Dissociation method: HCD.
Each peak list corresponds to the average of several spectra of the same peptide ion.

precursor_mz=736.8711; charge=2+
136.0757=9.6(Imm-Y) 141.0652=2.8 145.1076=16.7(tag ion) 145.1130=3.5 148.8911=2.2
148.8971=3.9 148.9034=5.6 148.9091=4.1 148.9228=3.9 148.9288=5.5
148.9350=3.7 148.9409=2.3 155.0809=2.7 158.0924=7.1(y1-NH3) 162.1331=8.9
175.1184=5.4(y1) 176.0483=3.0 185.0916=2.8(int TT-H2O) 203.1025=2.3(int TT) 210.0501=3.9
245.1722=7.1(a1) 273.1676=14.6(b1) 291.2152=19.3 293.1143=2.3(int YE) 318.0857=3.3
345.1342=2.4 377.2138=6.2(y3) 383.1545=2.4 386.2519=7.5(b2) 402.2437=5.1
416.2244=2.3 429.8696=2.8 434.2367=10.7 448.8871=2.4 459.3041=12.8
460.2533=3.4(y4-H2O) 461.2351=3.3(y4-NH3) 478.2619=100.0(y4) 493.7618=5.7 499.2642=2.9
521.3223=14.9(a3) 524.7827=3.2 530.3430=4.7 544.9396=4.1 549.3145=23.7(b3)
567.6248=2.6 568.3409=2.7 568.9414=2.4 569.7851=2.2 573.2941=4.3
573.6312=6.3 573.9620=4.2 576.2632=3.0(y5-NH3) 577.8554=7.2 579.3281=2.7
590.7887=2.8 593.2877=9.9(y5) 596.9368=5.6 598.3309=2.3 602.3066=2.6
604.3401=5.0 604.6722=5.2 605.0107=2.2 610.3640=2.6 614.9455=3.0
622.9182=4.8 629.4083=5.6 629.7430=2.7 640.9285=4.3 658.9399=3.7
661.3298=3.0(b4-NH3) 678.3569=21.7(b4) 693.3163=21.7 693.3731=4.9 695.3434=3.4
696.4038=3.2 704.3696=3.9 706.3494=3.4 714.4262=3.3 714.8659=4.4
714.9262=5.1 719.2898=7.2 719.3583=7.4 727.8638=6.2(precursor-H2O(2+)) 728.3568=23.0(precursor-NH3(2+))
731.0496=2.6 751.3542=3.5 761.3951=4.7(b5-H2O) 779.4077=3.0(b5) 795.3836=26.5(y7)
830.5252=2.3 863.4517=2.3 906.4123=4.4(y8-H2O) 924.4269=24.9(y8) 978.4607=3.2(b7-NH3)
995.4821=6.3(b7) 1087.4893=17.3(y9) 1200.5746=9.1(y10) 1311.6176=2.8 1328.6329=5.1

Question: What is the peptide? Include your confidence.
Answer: [+144.1021]-QLYETTDTTTR - 99%

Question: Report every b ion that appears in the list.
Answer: b1, b2, b3, b4, b5 and b7.

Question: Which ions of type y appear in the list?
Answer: y1, y3, y4, y5, y7, y8, y9 and y10.

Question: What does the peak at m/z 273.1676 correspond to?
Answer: m/z 273.1676 corresponds to b1, i.e. the first residue (Q), charge 1+.